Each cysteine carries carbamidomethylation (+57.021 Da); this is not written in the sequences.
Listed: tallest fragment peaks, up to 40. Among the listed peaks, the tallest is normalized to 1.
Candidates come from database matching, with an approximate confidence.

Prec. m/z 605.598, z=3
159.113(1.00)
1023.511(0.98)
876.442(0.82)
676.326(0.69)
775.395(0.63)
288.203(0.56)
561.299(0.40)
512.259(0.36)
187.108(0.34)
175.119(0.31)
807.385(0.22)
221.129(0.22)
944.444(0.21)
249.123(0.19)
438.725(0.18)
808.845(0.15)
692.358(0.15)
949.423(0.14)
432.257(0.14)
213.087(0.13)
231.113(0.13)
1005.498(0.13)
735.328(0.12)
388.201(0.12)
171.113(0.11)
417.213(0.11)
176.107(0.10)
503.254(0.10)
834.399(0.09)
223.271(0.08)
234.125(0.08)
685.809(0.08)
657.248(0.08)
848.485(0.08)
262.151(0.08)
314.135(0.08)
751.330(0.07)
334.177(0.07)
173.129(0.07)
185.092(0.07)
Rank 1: TPDMSAMHHDTTSDLR
Certainty: 99%
Modified residues: none; Chemical formula: C72H115N23O28S2; Monoisotopic mass: 1813.7723 Da; Explained intensity: 20%; Bond coverage: 8 of 15; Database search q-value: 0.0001; From protein: Phosphotransferase (KK1_023826, A0A151TKA3); Residues: 357-372; Organism: Cajanus cajan; Precursor neutral mass: 1813.772 Da; Residues whose order the peaks leave open: T1-P2, S5-H8, T11-D14
Annotation: 175.119 (y1); 288.203 (y2); 692.358 (y6); 807.385 (y7); 944.444 (y8); 685.809 (y12^2+); 751.330 (y13^2+); 808.845 (y14^2+); 314.135 (b3); 171.113 (a2)

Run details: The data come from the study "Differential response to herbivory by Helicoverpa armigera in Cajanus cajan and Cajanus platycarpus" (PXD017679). Material from Cajanus cajan was analysed. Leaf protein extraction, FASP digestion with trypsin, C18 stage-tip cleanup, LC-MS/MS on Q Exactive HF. Recorded for this sample: material: leaf. Enzyme used for proteolysis: trypsin. Tandem mass spectra were obtained on Q Exactive HF.